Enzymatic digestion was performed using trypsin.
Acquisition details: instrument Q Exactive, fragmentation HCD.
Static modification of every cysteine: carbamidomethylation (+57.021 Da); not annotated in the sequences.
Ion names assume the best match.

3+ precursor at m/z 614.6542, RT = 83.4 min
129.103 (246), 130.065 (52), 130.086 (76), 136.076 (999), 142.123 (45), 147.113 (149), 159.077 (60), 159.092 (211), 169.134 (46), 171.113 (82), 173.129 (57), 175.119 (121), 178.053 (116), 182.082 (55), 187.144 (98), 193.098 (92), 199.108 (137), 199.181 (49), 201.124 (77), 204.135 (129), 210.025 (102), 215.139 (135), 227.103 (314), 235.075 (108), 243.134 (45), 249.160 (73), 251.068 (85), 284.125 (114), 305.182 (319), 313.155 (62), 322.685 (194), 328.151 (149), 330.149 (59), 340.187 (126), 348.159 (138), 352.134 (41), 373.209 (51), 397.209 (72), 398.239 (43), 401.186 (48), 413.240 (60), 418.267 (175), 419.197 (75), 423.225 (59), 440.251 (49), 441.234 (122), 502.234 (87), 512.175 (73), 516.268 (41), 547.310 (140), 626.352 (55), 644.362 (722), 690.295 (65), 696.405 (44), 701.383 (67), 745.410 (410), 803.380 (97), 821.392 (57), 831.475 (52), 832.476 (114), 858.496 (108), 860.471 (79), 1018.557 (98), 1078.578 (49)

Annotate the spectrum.
147.113	y1 +K
204.135	y2 +G
305.182	y3 +T
418.267	y4 +I
547.310	y5 +E
644.362	y6 +P
322.685	y6++
745.410	y7 +T
373.209	y7++
858.496	y8 +I
1078.578	y10 +GY
201.124	b2 +IS
348.159	b3 +M[Oxidation]
821.392	b8
129.103	y1-H2O
130.086	y1-NH3
626.352	y6-H2O
330.149	b3-H2O
803.380	b8-H2O
173.129	a2
159.077	int TG
171.113	int TP-CO
187.144	int IT-CO
199.108	int TP
215.139	int IT
227.103	int PE
235.075	int SM[Oxidation]
243.134	int EI
328.151	int TPE
340.187	int PEI
352.134	int MGY
419.197	int SM[Oxidation]LA
441.234	int ITPE
136.076	immonium Y

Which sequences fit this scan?
* ISM[Oxidation]LATMGYITPEITGK | confident, 98%

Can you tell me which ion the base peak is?
The peak at m/z 136.076 is the ion immonium Y, which here means the immonium ion of tyrosine.

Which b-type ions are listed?
b2, b3 and b8.

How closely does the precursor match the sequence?
We calculate m/z 614.6511, so the error is +5.0 ppm.